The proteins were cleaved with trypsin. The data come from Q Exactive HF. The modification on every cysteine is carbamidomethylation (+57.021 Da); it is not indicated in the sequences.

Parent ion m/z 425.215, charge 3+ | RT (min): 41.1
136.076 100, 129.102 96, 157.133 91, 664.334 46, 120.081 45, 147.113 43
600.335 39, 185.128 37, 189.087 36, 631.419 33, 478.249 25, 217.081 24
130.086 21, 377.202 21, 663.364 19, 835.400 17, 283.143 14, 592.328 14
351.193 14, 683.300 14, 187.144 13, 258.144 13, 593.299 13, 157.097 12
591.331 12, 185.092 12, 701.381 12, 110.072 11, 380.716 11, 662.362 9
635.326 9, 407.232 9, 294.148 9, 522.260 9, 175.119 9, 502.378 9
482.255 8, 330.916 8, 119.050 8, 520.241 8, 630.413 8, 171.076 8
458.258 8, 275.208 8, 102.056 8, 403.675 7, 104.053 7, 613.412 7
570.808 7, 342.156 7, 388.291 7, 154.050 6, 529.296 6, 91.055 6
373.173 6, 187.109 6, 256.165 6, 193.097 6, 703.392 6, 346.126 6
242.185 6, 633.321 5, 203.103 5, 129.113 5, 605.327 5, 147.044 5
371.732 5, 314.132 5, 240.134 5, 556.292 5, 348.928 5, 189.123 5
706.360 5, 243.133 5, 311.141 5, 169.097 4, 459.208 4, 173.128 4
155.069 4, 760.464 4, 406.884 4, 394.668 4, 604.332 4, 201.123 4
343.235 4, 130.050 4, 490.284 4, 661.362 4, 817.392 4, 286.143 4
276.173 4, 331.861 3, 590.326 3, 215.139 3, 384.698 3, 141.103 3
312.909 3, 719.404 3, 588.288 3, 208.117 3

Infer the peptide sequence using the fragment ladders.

With a charge of 3+, the precursor at m/z 425.215 amounts to 1272.623 Da as a neutral molecule.

y ions, from the C-terminus, starting at water plus a proton (19.018):
y1 147.113: +128.095 = K
y3 377.202: +230.089 = a gap that may be E + T, or M + V (this step gives no order)
y4 478.249: +101.047 = T
y5 591.331: +113.082 = L/I
y6 706.360: +115.029 = D
y7 835.400: +129.040 = E
From the end of the y ladder to the whole peptide (MH+): 438.23 = a stretch that the mass alone does not identify

b fragments, read from the N-terminus, starting with one proton (1.007):
b2 311.141: +310.134 = a gap that may be F + Y (this step gives no order)
b 683.300: +372.159 = a mass that would fit W + W

Between the cleavages of b 311.141 and y 835.400, by the precursor mass: 128.10 = K

From these steps alone: (310.134 Da)KEDLT(230.089 Da)K. Leu and Ile weigh the same, so both are written L.

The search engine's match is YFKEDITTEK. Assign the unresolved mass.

YF accounts for the 310.134 gap (calc. 310.132).
TE accounts for the 230.089 gap (calc. 230.090).
The whole peptide comes to 1272.624 Da, against 1272.623 measured.

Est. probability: 99%
Peak annotations: 136.076 (immonium Y) | 129.102 (y1-18) | 120.081 (immonium F) | 147.113 (y1) | 478.249 (y4) | 130.086 (y1-17) | 377.202 (y3) | 835.400 (y7) | 283.143 (a2) | 683.300 (b5) | 258.144 (y2-18) | 591.331 (y5) | 482.255 (y8^2+) | 520.241 (int FKED) | 102.056 (immonium E) | 342.156 (b5^2+) | 373.173 (int KED) | 706.360 (y6) | 311.141 (b2) | 459.208 (int EDIT) | 817.392 (y7-18)
Further peaks fit a co-eluting peptide: ALAADLM(+15.99)K, charge 2, m/z 424.73; its peaks: 185.128 (b2) | 256.165 (b3) | 294.148 (y2) | 407.232 (y3) | 522.260 (y4) | 593.299 (y5) | 664.334 (y6)